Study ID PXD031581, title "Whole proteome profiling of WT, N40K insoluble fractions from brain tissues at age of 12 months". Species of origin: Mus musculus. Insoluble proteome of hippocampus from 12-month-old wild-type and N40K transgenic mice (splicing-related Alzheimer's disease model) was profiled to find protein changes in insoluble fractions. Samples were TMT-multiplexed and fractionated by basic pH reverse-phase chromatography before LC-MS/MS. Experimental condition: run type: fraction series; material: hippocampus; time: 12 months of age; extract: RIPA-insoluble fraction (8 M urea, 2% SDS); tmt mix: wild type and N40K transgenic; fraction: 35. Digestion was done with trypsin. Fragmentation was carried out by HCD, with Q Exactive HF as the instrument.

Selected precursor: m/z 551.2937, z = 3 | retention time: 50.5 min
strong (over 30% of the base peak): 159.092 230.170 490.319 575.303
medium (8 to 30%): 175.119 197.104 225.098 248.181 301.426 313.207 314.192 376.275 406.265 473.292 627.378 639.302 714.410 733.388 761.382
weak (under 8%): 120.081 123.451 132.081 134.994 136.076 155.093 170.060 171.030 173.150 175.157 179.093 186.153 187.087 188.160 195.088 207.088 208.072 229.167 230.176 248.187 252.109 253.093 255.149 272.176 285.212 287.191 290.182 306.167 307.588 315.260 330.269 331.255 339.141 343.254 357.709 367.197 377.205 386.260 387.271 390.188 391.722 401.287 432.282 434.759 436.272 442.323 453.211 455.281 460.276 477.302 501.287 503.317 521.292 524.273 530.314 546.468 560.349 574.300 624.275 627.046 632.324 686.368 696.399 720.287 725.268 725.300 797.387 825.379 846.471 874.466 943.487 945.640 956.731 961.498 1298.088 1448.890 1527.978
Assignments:
m/z 376.28: y1 +K[+229.1629]
m/z 490.32: y2 +N
m/z 627.38: y3 +H
m/z 314.19: y3 2+
m/z 714.41: y4 +S
m/z 357.71: y4 2+
m/z 377.21: b1 +[+229.1629]-M[+15.9949]
m/z 524.27: b2 +F
m/z 639.30: b3 +D
m/z 825.38: b4 +W
m/z 473.29: y2-NH3
m/z 696.40: y4-H2O
m/z 460.28: b2-CH4SO
m/z 575.30: b3-CH4SO
m/z 761.38: b4-CH4SO
m/z 874.47: b5-CH4SO
m/z 961.50: b6-CH4SO
m/z 797.39: a4
m/z 339.14: int(SHN)
m/z 120.08: F immonium
m/z 159.09: W immonium
m/z 230.17: whole tag
Matches: {"[+229.1629]-M[+15.9949]FDWISHNK[+229.1629]": 0.99}
Modifications: a TMT 6/10/11-plex tag on the N-terminus, oxidation on M1 and a TMT 6/10/11-plex tag on K9 | Theoretical neutral mass: 1650.8594 Da | Intensity explained: 66% | Cleavages seen: 8 of 8 | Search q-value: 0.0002 | From protein: Kalirin (Kalrn, A2CG49) | Taxon: Mus musculus | Precursor neutral mass: 1650.859 Da | Residues whose order the peaks leave open: none